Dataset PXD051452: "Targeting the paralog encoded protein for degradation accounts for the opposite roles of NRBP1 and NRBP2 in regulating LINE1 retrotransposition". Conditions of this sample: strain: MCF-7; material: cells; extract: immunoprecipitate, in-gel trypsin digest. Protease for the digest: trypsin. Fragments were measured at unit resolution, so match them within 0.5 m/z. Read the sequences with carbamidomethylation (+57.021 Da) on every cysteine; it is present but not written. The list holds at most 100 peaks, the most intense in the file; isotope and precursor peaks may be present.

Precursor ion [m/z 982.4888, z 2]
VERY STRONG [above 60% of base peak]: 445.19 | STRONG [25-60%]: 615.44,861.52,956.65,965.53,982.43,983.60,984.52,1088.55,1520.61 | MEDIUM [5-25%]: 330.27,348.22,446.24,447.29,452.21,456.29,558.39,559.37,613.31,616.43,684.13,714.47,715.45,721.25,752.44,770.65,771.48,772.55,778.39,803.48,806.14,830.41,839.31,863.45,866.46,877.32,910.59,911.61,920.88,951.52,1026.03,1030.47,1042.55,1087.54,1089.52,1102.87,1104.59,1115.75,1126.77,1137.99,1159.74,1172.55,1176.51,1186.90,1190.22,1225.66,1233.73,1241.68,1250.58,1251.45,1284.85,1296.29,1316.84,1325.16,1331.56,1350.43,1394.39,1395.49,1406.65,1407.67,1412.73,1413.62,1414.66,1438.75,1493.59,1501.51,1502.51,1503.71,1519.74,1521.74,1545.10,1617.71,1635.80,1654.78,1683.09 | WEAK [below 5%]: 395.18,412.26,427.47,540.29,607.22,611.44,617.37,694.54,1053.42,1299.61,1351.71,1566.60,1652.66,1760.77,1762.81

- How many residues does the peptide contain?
  Peptide length = 18 residues.

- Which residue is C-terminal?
  K = lysine.

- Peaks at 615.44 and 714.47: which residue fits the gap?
  Observed difference: 99.03. Matching residue: valine (V). Residue mass: 99.07.

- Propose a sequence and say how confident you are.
  #1 TIEECEVILM[Dioxidation]VGLPGSGK (confidence 90%)

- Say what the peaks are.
  - y4-H2O, 330.27
- y4, 348.22
- y5, 445.19
- y5 iso1, 446.24
- y6-H2O, 540.29
- y6, 558.39
- y7, 615.44
- y7 iso1, 616.43
- y8, 714.47
- y8 iso1, 715.45
- b7, 861.52
- y9, 877.32
- b8-H2O, 956.65
- b9, 1087.54
- b10, 1250.58
- b10 iso1, 1251.45
- b11-H2O or y13, 1331.56
- b12, 1406.65
- b13, 1519.74
- b16, 1760.77

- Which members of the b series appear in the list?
  b7, b9, b10, b12, b13 and b16.